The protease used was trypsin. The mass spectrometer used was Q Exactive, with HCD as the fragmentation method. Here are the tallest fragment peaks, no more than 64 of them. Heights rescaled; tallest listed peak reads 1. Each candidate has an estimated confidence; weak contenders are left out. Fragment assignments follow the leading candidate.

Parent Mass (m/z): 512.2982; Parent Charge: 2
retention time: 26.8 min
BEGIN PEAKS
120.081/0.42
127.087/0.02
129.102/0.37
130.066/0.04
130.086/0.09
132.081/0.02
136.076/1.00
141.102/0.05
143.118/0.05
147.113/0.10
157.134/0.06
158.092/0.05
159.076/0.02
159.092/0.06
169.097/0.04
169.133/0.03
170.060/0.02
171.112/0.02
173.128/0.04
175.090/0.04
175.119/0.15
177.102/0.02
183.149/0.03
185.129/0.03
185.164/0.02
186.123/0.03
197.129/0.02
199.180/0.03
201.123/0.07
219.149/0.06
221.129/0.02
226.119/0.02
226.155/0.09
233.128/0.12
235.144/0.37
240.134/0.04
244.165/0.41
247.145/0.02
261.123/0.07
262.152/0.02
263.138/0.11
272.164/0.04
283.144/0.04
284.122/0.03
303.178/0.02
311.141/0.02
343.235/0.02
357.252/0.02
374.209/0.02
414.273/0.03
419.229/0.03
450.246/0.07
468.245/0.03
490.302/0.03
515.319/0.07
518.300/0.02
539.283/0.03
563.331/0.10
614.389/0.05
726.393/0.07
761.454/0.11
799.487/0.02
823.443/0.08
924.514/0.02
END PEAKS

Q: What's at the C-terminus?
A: K, that is, lysine.

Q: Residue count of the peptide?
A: 9 amino acid residues.

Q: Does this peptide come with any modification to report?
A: No, there is none to report.

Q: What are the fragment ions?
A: 120.08 is F immonium, 129.10 is y1-H2O, 130.09 is y1-NH3, 136.08 is Y immonium, 143.12 is GL-CO internal, 147.11 is y1, 159.08 is TG internal, 171.11 is GL internal, 173.13 is VT-CO internal, 201.12 is VT internal, 219.15 is FV-CO internal, 226.16 is y2-H2O, 235.14 is a2, 244.17 is y2, 247.15 is FV internal, 263.14 is b2, 283.14 is YF-CO internal, 311.14 is YF internal, 357.25 is y3, 414.27 is y4, 515.32 is y5, 614.39 is y6, 761.45 is y7, 924.51 is y8

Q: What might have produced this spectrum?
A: VYFVTGLPK [99%]

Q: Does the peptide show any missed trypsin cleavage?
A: None were missed.

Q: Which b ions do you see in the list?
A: b2.

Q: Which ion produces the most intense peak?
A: Assignment for m/z 136.076: Y immonium, i.e. the immonium ion of tyrosine.